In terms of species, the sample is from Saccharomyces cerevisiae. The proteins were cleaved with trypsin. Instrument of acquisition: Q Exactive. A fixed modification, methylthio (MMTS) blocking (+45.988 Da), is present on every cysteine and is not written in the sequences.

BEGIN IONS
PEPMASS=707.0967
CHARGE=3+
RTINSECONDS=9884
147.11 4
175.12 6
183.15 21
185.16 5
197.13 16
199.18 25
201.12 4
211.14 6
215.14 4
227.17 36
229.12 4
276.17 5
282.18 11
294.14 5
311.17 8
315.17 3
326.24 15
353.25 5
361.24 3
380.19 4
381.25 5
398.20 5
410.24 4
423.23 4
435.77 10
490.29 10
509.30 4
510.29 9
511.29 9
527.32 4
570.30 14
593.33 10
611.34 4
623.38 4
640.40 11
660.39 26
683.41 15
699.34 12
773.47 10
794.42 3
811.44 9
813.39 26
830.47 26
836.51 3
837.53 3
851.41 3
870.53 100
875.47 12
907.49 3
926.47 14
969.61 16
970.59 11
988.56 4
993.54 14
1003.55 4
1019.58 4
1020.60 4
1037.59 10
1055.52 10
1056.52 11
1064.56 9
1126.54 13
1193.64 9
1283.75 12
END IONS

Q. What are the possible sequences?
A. ILVISNPVNSLVPIAVETLK, 99%

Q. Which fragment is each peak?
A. y1 = 147.11; internal PI-CO = 183.15; internal PV = 197.13; a2 = 199.18; internal IS = 201.12; internal PI = 211.14; internal TL = 215.14; b2 = 227.17; internal VE = 229.12; internal PIA = 282.18; internal NPV = 311.17; internal ISN = 315.17; b3 = 326.24; y3 = 361.24; internal VPIA = 381.25; internal SNPV = 398.20; y8^2+ = 435.77; y4 = 490.29; internal PIAVET = 611.34; b6 = 640.40; y6 = 660.39; y13-NH3^2+ = 683.41; y7 = 773.47; b8 = 836.51; y8 = 870.53; b10-H2O = 1019.58; b10 = 1037.59; y12 = 1283.75

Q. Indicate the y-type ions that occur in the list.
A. y1, y3, y4, y6, y7, y8 and y12.

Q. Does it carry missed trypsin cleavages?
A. None.